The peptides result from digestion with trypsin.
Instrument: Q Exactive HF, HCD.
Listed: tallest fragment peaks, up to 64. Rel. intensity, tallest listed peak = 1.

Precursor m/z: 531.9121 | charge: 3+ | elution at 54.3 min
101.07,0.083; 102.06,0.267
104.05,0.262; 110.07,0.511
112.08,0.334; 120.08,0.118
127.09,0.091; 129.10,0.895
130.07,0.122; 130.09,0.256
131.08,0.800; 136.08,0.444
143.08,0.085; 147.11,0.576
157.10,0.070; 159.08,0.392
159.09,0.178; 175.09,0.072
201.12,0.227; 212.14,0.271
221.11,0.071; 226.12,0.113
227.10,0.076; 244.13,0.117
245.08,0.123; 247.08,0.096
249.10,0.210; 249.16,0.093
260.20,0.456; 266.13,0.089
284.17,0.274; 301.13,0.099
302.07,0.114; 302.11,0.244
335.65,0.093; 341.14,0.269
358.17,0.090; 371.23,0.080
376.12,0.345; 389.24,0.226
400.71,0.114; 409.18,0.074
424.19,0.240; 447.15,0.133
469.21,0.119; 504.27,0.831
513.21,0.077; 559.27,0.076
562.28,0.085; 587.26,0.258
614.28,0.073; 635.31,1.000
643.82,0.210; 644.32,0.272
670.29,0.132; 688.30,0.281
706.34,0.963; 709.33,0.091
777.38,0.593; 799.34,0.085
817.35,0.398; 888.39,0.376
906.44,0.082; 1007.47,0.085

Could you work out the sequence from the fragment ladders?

Neutral precursor mass: 1592.714 Da, from m/z 531.9121 at charge 3+.

y ladder (C-terminus first), start = water + proton (19.018):
y1 147.11: +128.09 = K
y2 260.20: +113.09 = L/I
y3 389.24: +129.04 = E
y4 504.27: +115.03 = D
y5 635.31: +131.04 = M
y6 706.34: +71.03 = A
y7 777.38: +71.04 = A
y9 1007.47: +230.09 = possibly E + T, or M + V (order not shown)
Whole peptide (MH+) minus the last y ion: 586.25 = a stretch that the mass alone does not identify

The b series is read from the N-terminus and starts from a proton (1.007):
b2 159.08: +158.07 = possibly A + S, or G + T (order not shown)
b4 424.19: +265.11 = possibly H + Q (order not shown)
b5 587.26: +163.07 = Y
b6 688.30: +101.04 = T
b7 817.35: +129.05 = E
b8 888.39: +71.04 = A

Combined: <158.07><265.11>YTEAAMDELK. These steps give only the mass of each gap. Any L could be I.

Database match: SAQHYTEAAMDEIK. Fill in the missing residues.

158.07 Da is SA, whose residues add up to 158.069.
265.11 Da is QH, whose residues add up to 265.117.
Whole peptide: calculated 1592.714 Da, measured 1592.714.

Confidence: confident
Assigned peaks: 101.07 [immonium Q] | 102.06 [immonium E] | 104.05 [immonium M] | 110.07 [immonium H] | 129.10 [y1-H2O] | 130.09 [y1-NH3] | 131.08 [a2] | 136.08 [immonium Y] | 143.08 [AA internal] | 147.11 [y1] | 159.08 [b2] | 245.08 [DE internal] | 247.08 [MD internal] | 260.20 [y2] | 266.13 [QH internal] | 301.13 [HY internal] | 335.65 [b6-H2O^2] | 371.23 [y3-H2O] | 376.12 [MDE internal] | 389.24 [y3] | 409.18 [b7^2] | 424.19 [b4] | 447.15 [AMDE internal] | 504.27 [y4] | 587.26 [b5] | 635.31 [y5] | 670.29 [b6-H2O] | 688.30 [b6] | 706.34 [y6] | 709.33 [y12-H2O^2] | 777.38 [y7] | 799.34 [b7-H2O] | 817.35 [b7] | 888.39 [b8] | 1007.47 [y9]